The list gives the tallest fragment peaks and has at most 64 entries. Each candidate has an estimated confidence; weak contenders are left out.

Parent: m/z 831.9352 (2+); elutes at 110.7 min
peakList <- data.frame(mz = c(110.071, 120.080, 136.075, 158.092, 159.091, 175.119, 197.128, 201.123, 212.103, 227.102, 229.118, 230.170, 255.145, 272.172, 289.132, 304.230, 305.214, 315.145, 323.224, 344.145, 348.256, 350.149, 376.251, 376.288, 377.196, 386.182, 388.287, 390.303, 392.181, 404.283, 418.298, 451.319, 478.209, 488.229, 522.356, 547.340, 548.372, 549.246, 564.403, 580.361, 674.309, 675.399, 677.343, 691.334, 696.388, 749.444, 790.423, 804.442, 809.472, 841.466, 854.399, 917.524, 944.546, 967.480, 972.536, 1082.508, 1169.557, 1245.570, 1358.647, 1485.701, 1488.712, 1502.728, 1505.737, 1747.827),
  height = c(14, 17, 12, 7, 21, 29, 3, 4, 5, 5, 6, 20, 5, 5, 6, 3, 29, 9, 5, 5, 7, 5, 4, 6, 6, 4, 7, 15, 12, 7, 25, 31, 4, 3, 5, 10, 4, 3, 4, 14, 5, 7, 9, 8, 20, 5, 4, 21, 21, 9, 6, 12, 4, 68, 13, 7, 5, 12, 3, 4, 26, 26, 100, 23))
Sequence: (tmtpro)-LYDLYWQAMR (0.99)
PTMs: a TMTpro tag on the N-terminus; Chemical formula: C72[13C]7H116N16[15N]2O19S; Precursor error: -0.1 ppm; Backbone bonds with an ion: 7 of 9; Protein: Myb-binding protein 1A (Mybbp1a, Q7TPV4); Residues: 1132-1141; Organism: Mus musculus; Measured neutral mass: 1661.856 Da
Fragment matches:
- 175.12: y1
- 377.20: y3
- 691.33: y5
- 854.40: y6
- 967.48: y7
- 1082.51: y8
- 1245.57: y9
- 418.30: b1
- 696.39: b3
- 809.47: b4
- 972.54: b5
- 158.09: y1-NH3
- 289.13: y2-NH3
- 488.23: y4-NH3
- 674.31: y5-NH3
- 390.30: a1
- 944.55: a5
- 386.18: int WQA
- 392.18: int YDL
- 478.21: int YWQ
- 549.25: int YWQA
- 136.08: imm(Y)
- 159.09: imm(W)
- 305.21: whole tag

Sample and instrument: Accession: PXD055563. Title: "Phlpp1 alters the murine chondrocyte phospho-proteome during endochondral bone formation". organism=Mus musculus. Experimental condition: material: chondrocytes; extract: total protein (unenriched); fraction: 05. The sample was digested using trypsin. Analysis was carried out on Orbitrap Fusion Lumos.